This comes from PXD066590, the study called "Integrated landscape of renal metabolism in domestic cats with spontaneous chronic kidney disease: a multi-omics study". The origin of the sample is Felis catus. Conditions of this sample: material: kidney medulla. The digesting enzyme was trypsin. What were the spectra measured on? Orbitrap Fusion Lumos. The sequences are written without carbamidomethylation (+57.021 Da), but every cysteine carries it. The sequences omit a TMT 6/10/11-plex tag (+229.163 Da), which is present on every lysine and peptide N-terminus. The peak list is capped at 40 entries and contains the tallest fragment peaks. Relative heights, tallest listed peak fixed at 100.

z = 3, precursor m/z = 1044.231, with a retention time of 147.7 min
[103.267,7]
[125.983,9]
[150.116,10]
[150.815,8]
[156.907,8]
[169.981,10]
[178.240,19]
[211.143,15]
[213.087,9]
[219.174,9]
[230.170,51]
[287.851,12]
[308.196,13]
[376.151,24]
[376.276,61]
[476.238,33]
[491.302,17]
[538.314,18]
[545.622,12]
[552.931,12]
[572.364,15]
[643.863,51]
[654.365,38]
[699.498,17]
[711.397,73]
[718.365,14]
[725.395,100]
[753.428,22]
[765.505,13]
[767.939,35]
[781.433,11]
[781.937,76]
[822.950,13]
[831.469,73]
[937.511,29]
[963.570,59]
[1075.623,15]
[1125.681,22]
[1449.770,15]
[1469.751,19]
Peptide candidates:
- MDLEKPNYIVPDYMPLVYDK (0.99)
Mods: only the fixed ones
Formula: C137[13C]12H231N26[15N]3O39S2
Intensity explained: 71%
Bond coverage: 13 of 19
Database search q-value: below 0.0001
Residues whose order the peaks leave open: M1-D2, L3-E4, P6-N7, P11-D12, Y13-M14, P15-L16
Assigned peaks:
211.143,internal PL
213.087,internal PD
230.170,cleaved tag
376.151,internal PDY
376.276,y1
476.238,b2
491.302,y2
538.314,b5^2+
643.863,b7^2+
654.365,y3
718.365,b4
725.395,b8^2+
753.428,y4
781.937,b9^2+
822.950,b10-17^2+
831.469,b10^2+
937.511,b12^2+
963.570,y6
1075.623,b5
1449.770,b8
1469.751,y10